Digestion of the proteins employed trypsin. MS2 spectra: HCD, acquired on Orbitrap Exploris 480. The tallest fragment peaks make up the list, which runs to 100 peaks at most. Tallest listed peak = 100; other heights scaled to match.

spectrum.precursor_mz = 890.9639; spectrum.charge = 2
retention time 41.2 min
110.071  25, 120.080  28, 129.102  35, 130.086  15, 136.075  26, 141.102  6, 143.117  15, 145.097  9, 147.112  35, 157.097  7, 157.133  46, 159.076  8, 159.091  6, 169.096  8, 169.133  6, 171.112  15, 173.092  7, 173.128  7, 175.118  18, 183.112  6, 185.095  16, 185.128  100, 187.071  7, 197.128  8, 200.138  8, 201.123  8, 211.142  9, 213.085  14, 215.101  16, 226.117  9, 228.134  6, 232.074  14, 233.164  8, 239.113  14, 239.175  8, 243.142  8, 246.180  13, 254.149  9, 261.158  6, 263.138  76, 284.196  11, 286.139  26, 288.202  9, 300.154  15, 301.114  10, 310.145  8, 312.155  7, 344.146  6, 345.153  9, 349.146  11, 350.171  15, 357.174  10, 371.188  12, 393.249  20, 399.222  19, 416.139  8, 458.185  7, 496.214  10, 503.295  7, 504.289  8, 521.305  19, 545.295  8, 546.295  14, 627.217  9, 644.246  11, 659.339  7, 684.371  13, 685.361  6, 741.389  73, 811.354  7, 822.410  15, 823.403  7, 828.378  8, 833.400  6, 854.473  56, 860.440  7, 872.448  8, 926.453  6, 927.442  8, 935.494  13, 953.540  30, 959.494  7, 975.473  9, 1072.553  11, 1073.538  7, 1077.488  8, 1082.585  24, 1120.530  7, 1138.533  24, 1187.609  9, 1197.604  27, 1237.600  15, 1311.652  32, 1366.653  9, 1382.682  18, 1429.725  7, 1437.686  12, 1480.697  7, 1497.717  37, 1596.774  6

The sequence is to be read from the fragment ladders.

At charge 2+, a precursor m/z of 890.9639 gives a neutral mass of 1779.913 Da.

y ladder as read from the C-terminus, with water plus a proton (19.018) as the base:
y1 147.112: +128.094 = K
y2 246.180: +99.068 = V
y3 393.249: +147.069 = F
y4 521.305: +128.056 = Q
y5 684.371: +163.066 = Y
y6 741.389: +57.018 = G
y7 854.473: +113.084 = L/I
y8 953.540: +99.067 = V
y9 1082.585: +129.045 = E
y10 1197.604: +115.019 = D
y11 1311.652: +114.048 = N
y12 1382.682: +71.030 = A
y13 1497.717: +115.035 = D
y14 1596.774: +99.057 = V
From the last y ion up to MH+: 184.15 = a gap (residues unknown)

b-ion series, N-terminus onward, starting at 1.007 (a proton):
b2 185.128: +184.121 = a gap consistent with A + L/I
b3 284.196: +99.068 = V
b4 399.222: +115.026 = D
b ion 828.378: +429.156 = a gap (residues unknown)
b ion 927.442: +99.064 = V

That gives <184.121>VDANDEVLGYQFVK; these steps do not settle the rest. Any L could be I.

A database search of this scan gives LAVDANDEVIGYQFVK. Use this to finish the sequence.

184.121: LA, 184.121 by calculation
Calculated mass 1779.904 Da; observed 1779.913 Da.

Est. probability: 0.99
Fragment assignments: 120.080 is imm. F | 129.102 is y(1)-H2O+ | 130.086 is y(1)-NH3+ | 136.075 is imm. Y | 143.117 is internal-AV-CO | 147.112 is y(1)+ | 157.133 is a(2)+ | 159.076 is internal-DA-CO | 171.112 is internal-AV | 185.128 is b(2)+ | 187.071 is internal-DA | 215.101 is internal-VD | 246.180 is y(2)+ | 284.196 is b(3)+ | 286.139 is internal-AVD | 301.114 is internal-DAN | 344.146 is internal-DEV | 349.146 is internal-GYQ | 357.174 is internal-AVDA | 393.249 is y(3)+ | 399.222 is b(4)+ | 416.139 is internal-DAND | 458.185 is internal-NDEV | 496.214 is internal-GYQF | 503.295 is y(4)-H2O+ | 521.305 is y(4)+ | 684.371 is y(5)+ | 741.389 is y(6)+ | 828.378 is b(8)+ | 854.473 is y(7)+ | 927.442 is b(9)+ | 953.540 is y(8)+ | 1082.585 is y(9)+ | 1197.604 is y(10)+ | 1311.652 is y(11)+ | 1382.682 is y(12)+ | 1480.697 is y(13)-NH3+ | 1497.717 is y(13)+ | 1596.774 is y(14)+